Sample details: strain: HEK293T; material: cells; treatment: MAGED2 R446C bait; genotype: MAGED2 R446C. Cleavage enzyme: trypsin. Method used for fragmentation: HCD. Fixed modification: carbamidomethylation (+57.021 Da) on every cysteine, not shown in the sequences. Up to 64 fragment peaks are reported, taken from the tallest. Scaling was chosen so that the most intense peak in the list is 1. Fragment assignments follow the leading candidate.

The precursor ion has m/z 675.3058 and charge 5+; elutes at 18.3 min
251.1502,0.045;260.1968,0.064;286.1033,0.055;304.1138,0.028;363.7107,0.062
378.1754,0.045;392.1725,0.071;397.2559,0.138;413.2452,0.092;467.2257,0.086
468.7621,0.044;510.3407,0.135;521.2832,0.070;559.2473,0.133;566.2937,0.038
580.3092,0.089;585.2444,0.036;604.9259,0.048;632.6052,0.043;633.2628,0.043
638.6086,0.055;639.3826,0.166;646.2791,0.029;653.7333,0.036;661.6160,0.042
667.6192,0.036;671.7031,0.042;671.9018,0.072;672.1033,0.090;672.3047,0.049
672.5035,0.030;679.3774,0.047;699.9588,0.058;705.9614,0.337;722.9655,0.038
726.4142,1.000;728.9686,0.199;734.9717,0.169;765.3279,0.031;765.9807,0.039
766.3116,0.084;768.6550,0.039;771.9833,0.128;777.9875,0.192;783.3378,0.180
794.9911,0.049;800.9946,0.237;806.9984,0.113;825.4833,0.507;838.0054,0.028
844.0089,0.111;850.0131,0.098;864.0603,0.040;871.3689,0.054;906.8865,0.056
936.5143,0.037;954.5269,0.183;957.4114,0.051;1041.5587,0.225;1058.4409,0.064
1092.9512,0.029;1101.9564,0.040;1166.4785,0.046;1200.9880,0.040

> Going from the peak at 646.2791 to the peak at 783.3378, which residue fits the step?
Here the gap is 137.0587, a match for histidine (H) with its residue mass of 137.0589.

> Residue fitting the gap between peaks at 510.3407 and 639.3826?
The step is 129.0419; glutamate (E) has residue mass 129.0426 and matches it.

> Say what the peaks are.
260.1968: y2, 397.2559: y3, 510.3407: y4, 639.3826: y5, 726.4142: y6, 363.7107: y6^2+, 825.4833: y7, 413.2452: y7^2+, 954.5269: y8, 1041.5587: y9, 521.2832: y9^2+, 864.0603: y24^3+, 559.2473: b5, 646.2791: b6, 783.3378: b7, 392.1725: b7^2+, 585.2444: b11^2+, 871.3689: b16^2+, 906.8865: b17^2+, 604.9259: b17^3+, 957.4114: b18^2+, 638.6086: b18^3+, 667.6192: b19^3+, 1058.4409: b20^2+, 705.9614: b20^3+, 1101.9564: b21^2+, 734.9717: b21^3+, 1166.4785: b22^2+, 777.9875: b22^3+, 806.9984: b23^3+, 850.0131: b24^3+, 936.5143: y8-H2O, 468.7621: y8-H2O^2+, 765.3279: b7-H2O, 766.3116: b7-NH3, 1092.9512: b21-H2O^2+, 1200.9880: b23-H2O^2+, 671.7031: parent-H2O^5+, 671.9018: parent-NH3^5+, 251.1502: int IH, 286.1033: int TSD-H2O, 304.1138: int TSD, 467.2257: int SEIH, 672.1033: parent-NH3^5+ iso1, 672.3047: parent-NH3^5+ iso2, 672.5035: parent-NH3^5+ iso3

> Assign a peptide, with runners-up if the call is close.
NSKNDSHPSSDKEEGEATSDSESEVSEIHIK, 0.99